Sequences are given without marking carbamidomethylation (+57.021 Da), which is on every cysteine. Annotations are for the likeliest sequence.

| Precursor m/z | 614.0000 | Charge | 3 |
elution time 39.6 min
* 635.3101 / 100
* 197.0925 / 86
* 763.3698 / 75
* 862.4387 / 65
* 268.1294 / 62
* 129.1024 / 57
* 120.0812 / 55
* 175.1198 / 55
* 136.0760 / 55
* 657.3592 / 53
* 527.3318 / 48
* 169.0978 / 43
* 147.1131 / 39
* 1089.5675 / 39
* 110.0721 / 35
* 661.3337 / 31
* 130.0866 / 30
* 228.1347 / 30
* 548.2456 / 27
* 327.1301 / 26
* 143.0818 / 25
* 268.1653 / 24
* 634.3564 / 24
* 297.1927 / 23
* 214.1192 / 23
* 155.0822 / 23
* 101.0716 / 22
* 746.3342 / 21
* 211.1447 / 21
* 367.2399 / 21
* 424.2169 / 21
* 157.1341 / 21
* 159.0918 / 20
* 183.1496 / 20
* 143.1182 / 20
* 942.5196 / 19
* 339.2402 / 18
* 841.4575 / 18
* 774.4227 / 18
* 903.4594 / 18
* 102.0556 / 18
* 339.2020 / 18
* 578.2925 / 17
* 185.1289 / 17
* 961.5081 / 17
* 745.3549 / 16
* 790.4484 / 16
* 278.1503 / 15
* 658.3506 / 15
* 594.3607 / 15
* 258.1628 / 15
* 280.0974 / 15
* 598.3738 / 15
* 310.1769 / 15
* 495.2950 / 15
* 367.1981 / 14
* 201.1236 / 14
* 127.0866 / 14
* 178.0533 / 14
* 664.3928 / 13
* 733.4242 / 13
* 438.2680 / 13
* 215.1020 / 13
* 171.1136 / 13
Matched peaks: y1 +R (175.1198); y5 (578.2925); y6 +G (635.3101); y7 +Q (763.3698); y8 +V (862.4387); y9 +V (961.5081); y11 +GA (1089.5675); b2 +(ac)-TA (215.1020); y7-H2O (745.3549); b2-H2O (197.0925); b3-H2O (268.1294); b4-H2O (367.1981); b5-H2O (424.2169); b7-H2O (634.3564); b8-H2O (733.4242); b9-H2O (790.4484); internal-AVG (228.1347); internal-GPL (268.1653); Q immonium (101.0716)
Top candidate: (ac)-TAAVGPLVGAVVQGTNSTR
Estimated probability: 90%
Alternative assignments: none
Molecular formula: C78H134N24O27 | Monoisotopic mass: 1838.9850 Da | Error: -3.7 ppm | Intensity explained: 40% | Backbone bonds with an ion: 8 of 18 | Source protein: Glycerol kinase 2 (GK2, Q14410) | Precursor neutral mass: 1838.978 Da | Order not fixed by the main ion series: T1-A2, A3-V8, G9-A10, T15-T18

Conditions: The origin of the sample is Homo sapiens. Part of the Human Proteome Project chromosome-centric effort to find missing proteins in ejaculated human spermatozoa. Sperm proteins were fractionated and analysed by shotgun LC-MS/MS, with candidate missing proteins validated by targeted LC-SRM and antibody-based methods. The peptides come from proteins digested with trypsin. Fragmentation was carried out by HCD.